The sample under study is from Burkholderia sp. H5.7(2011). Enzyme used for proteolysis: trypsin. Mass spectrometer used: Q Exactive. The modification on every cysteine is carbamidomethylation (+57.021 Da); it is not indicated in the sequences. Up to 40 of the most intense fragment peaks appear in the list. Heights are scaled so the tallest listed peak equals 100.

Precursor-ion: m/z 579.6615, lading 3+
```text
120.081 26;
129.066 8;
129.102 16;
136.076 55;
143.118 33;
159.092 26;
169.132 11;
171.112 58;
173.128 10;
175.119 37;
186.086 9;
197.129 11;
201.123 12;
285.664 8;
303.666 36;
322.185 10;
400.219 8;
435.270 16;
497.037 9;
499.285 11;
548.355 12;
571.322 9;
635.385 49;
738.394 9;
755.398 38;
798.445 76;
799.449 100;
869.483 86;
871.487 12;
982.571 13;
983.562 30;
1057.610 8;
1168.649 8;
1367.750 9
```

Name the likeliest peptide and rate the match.
VAVTGAAGQIAYSLLFR, 99%

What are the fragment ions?
imm. F at 120.081, internal GA at 129.066, imm. Y at 136.076, a2 at 143.118, b2 at 171.112, internal VT-CO at 173.128, y1 at 175.119, internal GQ at 186.086, internal VT at 201.123, y2 at 322.185, y3 at 435.270, b6 at 499.285, y4 at 548.355, y5 at 635.385, b9 at 755.398, y6 at 798.445, y7 at 869.483, y8 at 982.571

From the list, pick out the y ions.
y1, y2, y3, y4, y5, y6, y7 and y8.

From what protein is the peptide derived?
Malate dehydrogenase (mdh, A0A1B4LP84, Burkholderia ubonensis), residues 8 to 24; it is shared, with other genes numbering 1.

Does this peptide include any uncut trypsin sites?
No missed cleavages.

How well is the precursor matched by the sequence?
Against the calculated m/z of 579.6613, the error is +0.3 ppm.